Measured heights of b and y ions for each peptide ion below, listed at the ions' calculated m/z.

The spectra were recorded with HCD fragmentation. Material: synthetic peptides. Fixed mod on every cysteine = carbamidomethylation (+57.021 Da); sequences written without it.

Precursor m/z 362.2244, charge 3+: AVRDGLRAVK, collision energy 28
147.113:41 <y1>
171.113:9 <b2>
317.218:4 <y3>
322.216:30 <y6²⁺>
327.214:6 <b3>
384.727:83 <b7²⁺>
420.246:97 <b8²⁺>
442.241:38 <b4>
457.780:8 <y8²⁺>
469.780:100 <b9²⁺>
507.314:14 <y9²⁺>
612.346:7 <b6>

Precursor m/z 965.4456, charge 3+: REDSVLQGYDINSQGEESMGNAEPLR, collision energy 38
175.119:44 <y1>
286.151:5 <b2>
288.203:4 <y2>
294.143:2 <b5²⁺>
350.685:3 <b6²⁺>
385.256:100 <y3>
401.178:36 <b3>
443.225:5 <b8²⁺>
488.210:21 <b4>
514.298:16 <y4>
585.336:16 <y5>
587.278:49 <b5>
699.378:13 <y6>
700.362:57 <b6>
756.400:55 <y7>
828.421:49 <b7>
885.442:24 <b8>
887.440:21 <y8>
974.472:37 <y9>
1048.506:14 <b9>
1103.515:26 <y10>
1163.533:80 <b10>
1232.558:9 <y11>
1276.617:9 <b11>
1289.579:41 <y12>
1390.660:9 <b12>
1417.638:6 <y13>
1504.670:8 <y14>
1618.713:8 <y15>

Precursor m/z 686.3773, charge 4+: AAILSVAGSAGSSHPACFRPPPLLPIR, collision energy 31
143.081:6 <b2>
175.119:12 <y1>
256.166:54 <b3>
369.250:7 <b4>
451.795:2 <y8²⁺>
456.282:4 <b5>
557.649:2 <y14³⁺>
586.659:2 <y15³⁺>
615.670:2 <y16³⁺>
634.677:13 <y17³⁺>
658.356:12 <y18³⁺>
687.367:100 <y19³⁺>
706.374:60 <y20³⁺>
730.053:77 <y21³⁺>
763.076:23 <y22³⁺>
767.440:45 <y13²⁺>
786.751:6 <b24³⁺>
792.086:39 <y23³⁺>
829.781:17 <y24³⁺>
835.969:12 <y14²⁺>
879.485:10 <y15²⁺>
923.001:7 <y16²⁺>
951.512:26 <y17²⁺>
987.031:11 <y18²⁺>
1030.547:8 <y19²⁺>
1059.057:17 <y20²⁺>
1094.576:14 <y21²⁺>

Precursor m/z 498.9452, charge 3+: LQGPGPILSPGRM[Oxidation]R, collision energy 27
175.119:1 <y1>
242.150:14 <b2>
299.171:3 <b3>
316.668:1 <y5²⁺>
360.185:1 <y6²⁺>
416.727:1 <y7²⁺>
473.269:1 <y8²⁺>
521.795:4 <y9²⁺>
550.298:3 <b6>
550.306:3 <y10²⁺>
598.832:15 <y11²⁺>
627.343:100 <y12²⁺>
632.330:1 <y5>
691.372:7 <y13²⁺>
719.362:1 <y6>
832.446:1 <y7>

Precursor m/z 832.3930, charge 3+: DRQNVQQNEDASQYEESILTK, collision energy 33
147.113:25 <y1>
248.160:36 <y2>
272.135:14 <b2>
361.245:44 <y3>
400.194:12 <b3>
435.215:10 <b7²⁺>
474.329:9 <y4>
514.237:35 <b4>
561.361:24 <y5>
613.305:90 <b5>
690.403:32 <y6>
741.364:100 <b6>
819.446:49 <y7>
869.422:52 <b7>
982.509:64 <y8>
1112.508:14 <b9>
1197.600:20 <y10>
1227.535:32 <b10>
1268.637:10 <y11>
1383.664:17 <y12>
1513.663:10 <b13>